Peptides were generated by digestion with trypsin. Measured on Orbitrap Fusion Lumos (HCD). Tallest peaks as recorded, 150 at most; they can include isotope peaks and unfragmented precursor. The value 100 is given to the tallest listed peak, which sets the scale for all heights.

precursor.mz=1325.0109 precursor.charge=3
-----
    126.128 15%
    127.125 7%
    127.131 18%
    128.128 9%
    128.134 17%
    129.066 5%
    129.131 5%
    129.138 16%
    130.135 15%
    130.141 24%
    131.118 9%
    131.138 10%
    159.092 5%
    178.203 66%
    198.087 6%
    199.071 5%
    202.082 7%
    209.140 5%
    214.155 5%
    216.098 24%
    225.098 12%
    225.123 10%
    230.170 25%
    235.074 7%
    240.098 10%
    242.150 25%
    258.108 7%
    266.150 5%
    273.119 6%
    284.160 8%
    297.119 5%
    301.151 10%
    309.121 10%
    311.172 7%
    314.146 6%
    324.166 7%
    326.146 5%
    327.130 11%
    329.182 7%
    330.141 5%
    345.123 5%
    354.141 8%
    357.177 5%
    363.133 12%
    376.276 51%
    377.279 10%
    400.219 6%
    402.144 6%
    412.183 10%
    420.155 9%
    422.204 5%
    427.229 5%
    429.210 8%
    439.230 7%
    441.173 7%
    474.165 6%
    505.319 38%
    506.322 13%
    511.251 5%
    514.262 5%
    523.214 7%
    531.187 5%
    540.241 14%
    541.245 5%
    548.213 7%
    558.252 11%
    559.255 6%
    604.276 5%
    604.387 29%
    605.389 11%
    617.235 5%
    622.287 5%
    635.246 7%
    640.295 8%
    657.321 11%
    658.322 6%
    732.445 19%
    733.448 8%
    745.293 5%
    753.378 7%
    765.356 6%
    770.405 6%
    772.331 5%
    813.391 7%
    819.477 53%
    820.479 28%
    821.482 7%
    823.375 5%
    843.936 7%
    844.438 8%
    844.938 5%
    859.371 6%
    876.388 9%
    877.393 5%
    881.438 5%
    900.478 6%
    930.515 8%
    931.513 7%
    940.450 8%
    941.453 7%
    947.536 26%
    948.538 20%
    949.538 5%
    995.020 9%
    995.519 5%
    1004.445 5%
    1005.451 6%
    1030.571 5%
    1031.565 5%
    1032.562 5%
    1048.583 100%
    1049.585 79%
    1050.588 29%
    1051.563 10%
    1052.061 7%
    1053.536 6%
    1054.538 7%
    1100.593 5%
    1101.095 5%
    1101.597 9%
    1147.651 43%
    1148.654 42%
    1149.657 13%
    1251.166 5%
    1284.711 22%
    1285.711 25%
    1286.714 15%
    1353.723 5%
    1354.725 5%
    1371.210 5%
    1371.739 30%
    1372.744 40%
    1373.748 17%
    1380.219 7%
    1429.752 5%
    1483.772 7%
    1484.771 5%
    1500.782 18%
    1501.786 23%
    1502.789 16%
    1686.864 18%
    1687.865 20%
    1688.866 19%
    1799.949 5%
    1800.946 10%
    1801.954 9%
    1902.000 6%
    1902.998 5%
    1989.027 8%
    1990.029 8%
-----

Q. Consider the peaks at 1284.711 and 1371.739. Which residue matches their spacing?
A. gap=87.028; residue=serine (S); residue mass=87.032

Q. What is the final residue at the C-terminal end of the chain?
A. K, that is, lysine.

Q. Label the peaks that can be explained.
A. 376.276 y1, 505.319 y2, 604.387 y3, 732.445 y4, 819.477 y5, 947.536 y6, 1048.583 y7, 1147.651 y8, 1284.711 y9, 1371.739 y10, 1500.782 y11, 1686.864 y12, 843.936 y12++, 1799.949 y13, 900.478 y13++, 1100.593 y17++, 242.150 b2, 329.182 b3, 604.276 b5, 876.388 b8, 1004.445 b9, 930.515 y6-NH3, 1030.571 y7-H2O, 1353.723 y10-H2O, 1354.725 y10-NH3, 225.123 b2-NH3, 311.172 b3-H2O, 439.230 b4-H2O, 940.450 b9-CH4SO, 1053.536 b10-CH4SO, 214.155 a2, 198.087 QS-H2O internal, 202.082 SN internal, 216.098 QS internal, 225.098 SH internal, 235.074 M(ox)S internal, 240.098 EQ-H2O internal, 258.108 EQ internal, 273.119 SGQ internal, 301.151 SNV internal, 314.146 GQQ internal, 324.166 SHV internal, 330.141 QSN internal, 345.123 SQM(ox)-H2O internal, 354.141 ESH internal, 357.177 VEQ internal, 363.133 SQM(ox) internal, 400.219 SNVV internal, 420.155 QM(ox)SG internal, 427.229 GQQL internal, 429.210 LWE internal, 159.092 W immonium, 230.170 intact tag, 126.128 reporter, 127.125 reporter, 127.131 reporter, 128.128 reporter, 128.134 reporter, 129.131 reporter, 129.138 reporter, 130.135 reporter, 130.141 reporter, 131.138 reporter, 377.279 y1 isotope, 506.322 y2 isotope, 605.389 y3 isotope, 733.448 y4 isotope, 820.479 y5 isotope, 821.482 y5 2nd isotope, 844.438 y12++ isotope, 844.938 y12++ 2nd isotope, 877.393 b8 isotope, 931.513 y6-NH3 isotope, 941.453 b9-CH4SO isotope, 948.538 y6 isotope, 949.538 y6 2nd isotope, 1005.451 b9 isotope, 1049.585 y7 isotope, 1050.588 y7 2nd isotope, 1054.538 b10-CH4SO isotope, 1101.095 y17++ isotope, 1101.597 y17++ 2nd isotope, 1148.654 y8 isotope, 1149.657 y8 2nd isotope, 1285.711 y9 isotope, 1286.714 y9 2nd isotope, 1372.744 y10 isotope, 1373.748 y10 2nd isotope, 1501.786 y11 isotope, 1502.789 y11 2nd isotope, 1687.865 y12 isotope, 1688.866 y12 2nd isotope

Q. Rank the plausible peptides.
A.
1) LQSQM(ox)SGQQLVEQSNVVLSTLWESHVTQSQVEK(tmt) (99%)

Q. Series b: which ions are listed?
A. b2, b3, b5, b8 and b9.

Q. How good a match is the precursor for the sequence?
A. Referenced to the computed m/z of 1325.0107, the error is +0.2 ppm.